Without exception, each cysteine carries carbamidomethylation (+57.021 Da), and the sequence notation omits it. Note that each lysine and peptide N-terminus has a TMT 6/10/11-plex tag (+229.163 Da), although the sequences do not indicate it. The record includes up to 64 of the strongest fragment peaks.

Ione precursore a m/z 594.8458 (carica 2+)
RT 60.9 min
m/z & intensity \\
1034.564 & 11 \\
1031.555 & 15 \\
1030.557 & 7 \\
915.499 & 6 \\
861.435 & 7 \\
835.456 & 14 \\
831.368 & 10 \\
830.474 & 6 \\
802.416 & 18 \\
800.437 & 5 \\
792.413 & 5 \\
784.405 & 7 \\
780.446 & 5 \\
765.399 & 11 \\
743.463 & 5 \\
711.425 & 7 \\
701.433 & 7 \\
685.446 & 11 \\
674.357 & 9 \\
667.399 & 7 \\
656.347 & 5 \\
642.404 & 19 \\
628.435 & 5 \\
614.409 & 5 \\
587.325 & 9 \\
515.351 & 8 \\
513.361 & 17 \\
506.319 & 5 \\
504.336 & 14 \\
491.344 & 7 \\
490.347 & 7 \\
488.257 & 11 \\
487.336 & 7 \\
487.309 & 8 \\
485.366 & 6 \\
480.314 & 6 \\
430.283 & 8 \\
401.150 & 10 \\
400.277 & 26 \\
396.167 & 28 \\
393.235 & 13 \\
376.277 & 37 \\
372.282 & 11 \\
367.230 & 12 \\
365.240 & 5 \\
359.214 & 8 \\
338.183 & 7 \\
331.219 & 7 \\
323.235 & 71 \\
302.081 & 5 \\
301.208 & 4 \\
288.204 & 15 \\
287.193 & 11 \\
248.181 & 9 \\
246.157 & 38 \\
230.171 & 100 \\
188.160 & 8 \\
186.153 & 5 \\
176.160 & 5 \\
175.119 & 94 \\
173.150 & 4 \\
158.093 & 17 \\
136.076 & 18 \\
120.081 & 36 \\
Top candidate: EEVSQLVR (99%)
Chemical formula: C48[13C]4H90N13[15N]O17; Precursor mass error: +4.8 ppm; Explained intensity: 33%; Cleavages seen: 7 of 7; From protein: Tripartite motif-containing protein 46 (Trim46, Q7TNM2); Order not fixed by the main ion series: none
Peak annotations:
158.093  y1-NH3
175.119  y1
230.171  whole tag
331.219  a1
359.214  b1
488.257  b2
587.325  b3
656.347  b4-H2O
674.357  b4
701.433  y6
784.405  b5-H2O
802.416  b5
830.474  y7
915.499  b6

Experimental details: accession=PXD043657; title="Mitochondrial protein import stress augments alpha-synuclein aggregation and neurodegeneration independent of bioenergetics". Organism: Mus musculus. Experimental condition: material: spinal cord, Triton X-100 insoluble fraction; extract: 0.5% Triton X-100 insoluble fraction. Digest: trypsin. Measured on Orbitrap Fusion Lumos.